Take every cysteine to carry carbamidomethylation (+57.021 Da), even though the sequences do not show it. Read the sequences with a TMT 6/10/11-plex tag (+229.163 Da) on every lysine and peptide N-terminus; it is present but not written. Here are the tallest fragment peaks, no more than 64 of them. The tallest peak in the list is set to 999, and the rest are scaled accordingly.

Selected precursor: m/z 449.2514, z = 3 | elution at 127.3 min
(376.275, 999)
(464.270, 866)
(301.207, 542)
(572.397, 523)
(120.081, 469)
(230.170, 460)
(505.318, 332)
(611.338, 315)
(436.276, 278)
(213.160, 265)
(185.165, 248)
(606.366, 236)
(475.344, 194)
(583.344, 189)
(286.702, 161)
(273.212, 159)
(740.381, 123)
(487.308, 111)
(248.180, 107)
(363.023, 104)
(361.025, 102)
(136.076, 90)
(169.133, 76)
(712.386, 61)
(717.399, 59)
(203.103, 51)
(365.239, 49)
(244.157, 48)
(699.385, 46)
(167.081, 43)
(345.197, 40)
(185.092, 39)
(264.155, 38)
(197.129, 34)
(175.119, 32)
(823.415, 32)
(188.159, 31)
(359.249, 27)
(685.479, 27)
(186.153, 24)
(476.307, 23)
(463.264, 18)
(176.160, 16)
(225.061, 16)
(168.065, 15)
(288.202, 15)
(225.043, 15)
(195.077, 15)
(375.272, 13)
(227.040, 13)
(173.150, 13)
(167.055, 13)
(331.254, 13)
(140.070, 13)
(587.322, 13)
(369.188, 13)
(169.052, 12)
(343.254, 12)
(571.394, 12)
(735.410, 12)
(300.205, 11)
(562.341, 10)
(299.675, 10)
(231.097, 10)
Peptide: AYFETEK (0.99)
Formula: C57[13C]8H98N10[15N]2O18; Theoretical neutral mass: 1344.7331 Da; Intensity explained: 69%; Organism: Homo sapiens; Observed mass: 1344.732 Da; Order taken from the database: none
Ion assignments: 120.081 is F immonium | 136.076 is Y immonium | 203.103 is int ET-CO | 230.170 is whole tag | 231.097 is int ET | 244.157 is y(2)-H2O 2+ | 273.212 is a(1) | 301.207 is b(1) | 359.249 is y(1)-NH3 | 376.275 is y(1) | 436.276 is a(2) | 464.270 is b(2) | 487.308 is y(2)-H2O | 505.318 is y(2) | 583.344 is a(3) | 606.366 is y(3) | 611.338 is b(3) | 712.386 is a(4) | 717.399 is y(4)-H2O | 735.410 is y(4) | 740.381 is b(4) | 823.415 is b(5)-H2O

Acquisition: organism=Homo sapiens. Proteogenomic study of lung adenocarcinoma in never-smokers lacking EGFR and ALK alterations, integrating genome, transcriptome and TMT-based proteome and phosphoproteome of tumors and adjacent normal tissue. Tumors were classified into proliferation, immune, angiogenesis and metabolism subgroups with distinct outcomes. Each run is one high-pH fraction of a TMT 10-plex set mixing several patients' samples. Sample details: material: lung tissue; clinical group: never-smoker lung adenocarcinoma without EGFR or ALK alteration; extract: tryptic peptides, high-pH reversed-phase fraction, global proteome; fraction: 17. The sample was digested using trypsin. The peptide ions were fragmented by HCD; the mass spectrometer was Q Exactive.